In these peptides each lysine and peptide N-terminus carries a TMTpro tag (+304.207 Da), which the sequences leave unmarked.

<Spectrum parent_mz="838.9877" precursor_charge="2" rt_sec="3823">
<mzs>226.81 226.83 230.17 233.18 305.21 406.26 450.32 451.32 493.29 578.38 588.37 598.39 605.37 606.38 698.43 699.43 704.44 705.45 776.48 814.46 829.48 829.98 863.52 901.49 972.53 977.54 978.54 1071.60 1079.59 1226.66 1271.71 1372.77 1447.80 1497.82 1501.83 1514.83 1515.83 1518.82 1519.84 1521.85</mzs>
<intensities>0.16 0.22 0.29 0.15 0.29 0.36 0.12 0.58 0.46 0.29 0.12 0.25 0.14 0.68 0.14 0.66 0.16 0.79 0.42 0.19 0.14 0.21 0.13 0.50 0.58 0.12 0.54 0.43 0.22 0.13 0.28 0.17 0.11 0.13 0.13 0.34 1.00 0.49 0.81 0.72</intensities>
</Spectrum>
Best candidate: TSIVASDTFK (99%)
Mods: only the fixed ones; Intensity explained: 59%; Bonds covered: 9 of 9; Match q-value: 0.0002; Source protein: diguanylate cyclase (Bd0742, Q6MPU8); Location: 24-33; Protein's organism: Bdellovibrio bacteriovorus
Identified fragments: y1 (451.32) | y2 (598.39) | y3 (699.43) | y4 (814.46) | y5 (901.49) | y6 (972.53) | y7 (1071.60) | y9 (1271.71) | b1 (406.26) | b2 (493.29) | b3 (606.38) | b4 (705.45) | b5 (776.48) | b6 (863.52) | b7 (978.54) | b8 (1079.59) | b9 (1226.66) | b3-H2O (588.37) | a3 (578.38) | precursor-H2O++ (829.98) | cleaved tag (305.21)

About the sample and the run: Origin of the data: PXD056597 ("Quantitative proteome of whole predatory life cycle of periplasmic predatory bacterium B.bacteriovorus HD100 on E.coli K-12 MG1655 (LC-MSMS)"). The sample derives from Bdellovibrio bacteriovorus HD100. Conditions of this sample: strain: HD100 and K-12 MG1655; material: cell pellet; genotype: wild type; medium: Ca/HEPES buffer. Proteins were digested with trypsin. For these measurements the instrument was Orbitrap Fusion Lumos.